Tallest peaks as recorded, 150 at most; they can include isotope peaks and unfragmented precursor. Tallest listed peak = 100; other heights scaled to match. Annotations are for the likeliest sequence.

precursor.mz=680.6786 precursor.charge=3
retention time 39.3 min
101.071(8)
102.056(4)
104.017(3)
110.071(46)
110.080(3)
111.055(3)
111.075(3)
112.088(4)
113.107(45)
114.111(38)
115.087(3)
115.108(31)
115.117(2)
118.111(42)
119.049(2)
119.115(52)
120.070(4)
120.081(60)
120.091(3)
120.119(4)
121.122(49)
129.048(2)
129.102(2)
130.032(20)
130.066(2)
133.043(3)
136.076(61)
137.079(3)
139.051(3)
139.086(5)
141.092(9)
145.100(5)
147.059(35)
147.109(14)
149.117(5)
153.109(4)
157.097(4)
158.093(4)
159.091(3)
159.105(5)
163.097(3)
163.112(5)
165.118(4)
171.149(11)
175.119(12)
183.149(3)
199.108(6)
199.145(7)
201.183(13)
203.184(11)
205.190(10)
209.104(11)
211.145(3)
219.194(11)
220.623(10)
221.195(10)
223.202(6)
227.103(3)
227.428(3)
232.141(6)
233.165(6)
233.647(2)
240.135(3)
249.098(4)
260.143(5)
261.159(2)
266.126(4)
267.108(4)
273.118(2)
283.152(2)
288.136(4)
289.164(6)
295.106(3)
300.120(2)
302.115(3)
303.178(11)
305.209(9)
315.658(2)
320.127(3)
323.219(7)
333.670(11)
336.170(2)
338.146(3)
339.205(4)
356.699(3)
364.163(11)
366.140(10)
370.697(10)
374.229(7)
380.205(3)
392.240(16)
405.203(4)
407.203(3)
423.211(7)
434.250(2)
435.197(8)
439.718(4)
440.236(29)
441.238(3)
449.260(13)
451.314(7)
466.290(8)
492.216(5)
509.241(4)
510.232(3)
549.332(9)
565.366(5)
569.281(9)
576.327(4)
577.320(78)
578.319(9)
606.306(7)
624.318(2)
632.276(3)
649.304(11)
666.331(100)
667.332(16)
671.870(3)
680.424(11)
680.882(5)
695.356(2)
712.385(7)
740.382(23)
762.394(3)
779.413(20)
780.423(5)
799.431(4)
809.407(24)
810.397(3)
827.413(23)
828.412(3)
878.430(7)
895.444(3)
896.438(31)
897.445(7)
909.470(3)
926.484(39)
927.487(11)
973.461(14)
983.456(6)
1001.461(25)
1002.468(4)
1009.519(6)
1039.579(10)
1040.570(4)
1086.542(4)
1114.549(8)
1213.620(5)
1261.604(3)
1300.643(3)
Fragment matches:
175.119 → y1+
232.141 → y2+
303.178 → y3+
440.236 → y4+
220.623 → y4++
569.281 → y5+
666.331 → y6+
333.670 → y6++
779.413 → y7+
926.484 → y8+
1039.579 → y9+
1213.620 → y10+
1300.643 → y11+
392.240 → b1+
449.260 → b2+
577.320 → b3+
740.382 → b4+
827.413 → b5+
1001.461 → b6+
1114.549 → b7+
1261.604 → b8+
158.093 → y1-NH3+
423.211 → y4-NH3+
649.304 → y6-NH3+
762.394 → y7-NH3+
909.470 → y8-NH3+
809.407 → b5-H2O+
810.397 → b5-NH3+
983.456 → b6-H2O+
896.438 → b13-NH3++
549.332 → a3+
183.149 → int LP-CO
199.108 → int PE-CO
209.104 → int HA
211.145 → int LP
227.103 → int PE
233.165 → int IF-CO
249.098 → int EH-H2O
260.143 → int C[Propionamide]I-CO
261.159 → int IF
266.126 → int HAG
267.108 → int EH
288.136 → int C[Propionamide]I
338.146 → int EHA
364.163 → int PEH
435.197 → int PEHA
492.216 → int PEHAG
101.071 → Imm-Q
102.056 → Imm-E
110.071 → Imm-H
112.088 → Imm-R-NH3
136.076 → Imm-Y
113.107 → tag reporter
114.111 → tag reporter
115.108 → tag reporter
115.117 → tag reporter
118.111 → tag reporter
119.115 → tag reporter
120.119 → tag reporter
121.122 → tag reporter
111.075 → Imm-H isotope
137.079 → Imm-Y isotope
441.238 → y4+ isotope
578.319 → b3+ isotope
667.332 → y6+ isotope
780.423 → y7+ isotope
828.412 → b5+ isotope
927.487 → y8+ isotope
1002.468 → b6+ isotope
Peptide call: [iTRAQ8plex]-SGQYSC[Propionamide]IFLPEHAGR
Match confidence: 0.90
Not ruled out: none
Monoisotopic mass: 2039.0201 Da; Error: -3.0 ppm; Explained intensity: 68%; Bonds covered: 14 of 14; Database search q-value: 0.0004; Order taken from the database: none

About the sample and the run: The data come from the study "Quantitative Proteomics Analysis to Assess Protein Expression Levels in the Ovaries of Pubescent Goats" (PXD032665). Sample species: Capra hircus. Recorded for this sample: strain: Anhui white goat; material: ovary; itraq mix: prepubertal and pubertal ovaries. Proteins were proteolysed with trypsin. Spectra were acquired on Q Exactive HF.